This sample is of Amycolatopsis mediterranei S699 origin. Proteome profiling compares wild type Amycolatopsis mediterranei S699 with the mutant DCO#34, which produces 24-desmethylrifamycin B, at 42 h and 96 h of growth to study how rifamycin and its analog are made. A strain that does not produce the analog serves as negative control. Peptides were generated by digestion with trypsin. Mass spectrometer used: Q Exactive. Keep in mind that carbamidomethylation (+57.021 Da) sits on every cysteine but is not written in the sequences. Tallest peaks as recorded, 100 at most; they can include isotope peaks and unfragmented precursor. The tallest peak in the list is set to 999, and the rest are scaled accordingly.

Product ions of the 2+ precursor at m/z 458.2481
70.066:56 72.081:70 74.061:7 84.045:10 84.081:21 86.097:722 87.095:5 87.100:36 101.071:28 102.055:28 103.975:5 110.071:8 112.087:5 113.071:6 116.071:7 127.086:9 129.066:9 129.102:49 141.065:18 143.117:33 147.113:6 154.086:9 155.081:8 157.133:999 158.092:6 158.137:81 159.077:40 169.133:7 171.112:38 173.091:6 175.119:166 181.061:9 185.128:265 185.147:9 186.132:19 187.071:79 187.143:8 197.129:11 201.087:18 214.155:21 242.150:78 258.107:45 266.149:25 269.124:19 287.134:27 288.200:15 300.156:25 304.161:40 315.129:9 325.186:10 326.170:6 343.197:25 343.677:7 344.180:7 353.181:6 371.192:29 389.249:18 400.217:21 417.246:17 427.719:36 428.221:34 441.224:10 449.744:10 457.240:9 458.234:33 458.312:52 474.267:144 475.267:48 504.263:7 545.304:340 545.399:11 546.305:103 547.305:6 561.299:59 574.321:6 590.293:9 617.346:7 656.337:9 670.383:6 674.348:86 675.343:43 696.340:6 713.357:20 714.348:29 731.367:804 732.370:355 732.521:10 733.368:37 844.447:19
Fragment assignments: y1+ 175.119, y2+ 304.161, y3+ 417.246, y4+ 474.267, y5+ 545.304, y6+ 674.348, y7+ 731.367, y8+ 844.447, b2+ 185.128, b3+ 242.150, b4+ 371.192, y1-NH3+ 158.092, y2-NH3+ 287.134, y3-NH3+ 400.217, y6-H2O+ 656.337, y7-H2O+ 713.357, y7-NH3+ 714.348, b4-H2O+ 353.181, a2+ 157.133, a3+ 214.155, a4+ 343.197, int AG-CO 101.071, int AG 129.066, int LG-CO 143.117, int GE-CO 159.077, int LG 171.112, int EA-CO 173.091, int GE 187.071, int EA 201.087, int GEA 258.107, int LGE 300.156, int GEAG 315.129, Imm-E-H2O 84.045, Imm-L/I 86.097, Imm-E 102.055, Imm-R-NH3 112.087, Imm-L/I iso1 87.100, a2+ iso1 158.137, b2+ iso1 186.132, y4+ iso1 475.267, y5+ iso1 546.305, y5+ iso2 547.305, y7+ iso1 732.370, y7+ iso2 733.368
First choice: ALGEAGIER
Certainty: confident, 99%
Mods: none; Calculated mass: 914.4821 Da; Precursor mass error: -0.5 ppm; Cleavages seen: 8 of 8; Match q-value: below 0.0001; Species: Amycolatopsis mediterranei; Measured neutral mass: 914.482 Da; Stretches of unproven order: none